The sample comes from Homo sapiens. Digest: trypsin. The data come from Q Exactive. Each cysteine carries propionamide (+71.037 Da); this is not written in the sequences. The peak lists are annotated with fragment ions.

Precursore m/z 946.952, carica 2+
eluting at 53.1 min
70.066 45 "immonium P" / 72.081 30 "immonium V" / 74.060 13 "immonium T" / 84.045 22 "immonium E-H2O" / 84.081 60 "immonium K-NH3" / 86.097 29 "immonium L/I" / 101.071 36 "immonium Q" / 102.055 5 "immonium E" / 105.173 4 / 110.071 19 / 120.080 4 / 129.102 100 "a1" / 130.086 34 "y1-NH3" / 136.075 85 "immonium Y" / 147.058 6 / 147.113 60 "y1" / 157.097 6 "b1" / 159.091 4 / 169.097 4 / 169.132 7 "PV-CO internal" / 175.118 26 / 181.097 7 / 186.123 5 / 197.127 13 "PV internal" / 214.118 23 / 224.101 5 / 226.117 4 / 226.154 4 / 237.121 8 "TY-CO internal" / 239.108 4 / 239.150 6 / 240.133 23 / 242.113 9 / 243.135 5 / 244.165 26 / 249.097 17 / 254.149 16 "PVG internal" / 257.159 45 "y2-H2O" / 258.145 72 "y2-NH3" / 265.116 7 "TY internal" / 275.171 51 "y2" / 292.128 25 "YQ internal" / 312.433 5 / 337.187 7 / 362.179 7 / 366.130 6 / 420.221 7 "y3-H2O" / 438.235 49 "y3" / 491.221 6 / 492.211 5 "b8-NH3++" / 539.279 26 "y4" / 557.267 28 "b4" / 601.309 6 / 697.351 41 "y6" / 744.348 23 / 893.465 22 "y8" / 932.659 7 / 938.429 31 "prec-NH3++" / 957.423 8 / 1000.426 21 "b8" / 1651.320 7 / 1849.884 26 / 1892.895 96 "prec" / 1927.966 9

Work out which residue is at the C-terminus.
K, lysine.

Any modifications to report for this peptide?
Yes. To be listed: carbamylation on the N-terminus.

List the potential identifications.
[Carbamyl]-LREDENAEPVGTTYQK (highly likely, 85%)

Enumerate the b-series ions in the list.
b1, b4 and b8.

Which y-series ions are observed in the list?
y1, y2, y3, y4, y6 and y8.

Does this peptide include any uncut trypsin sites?
1 missed: after R2.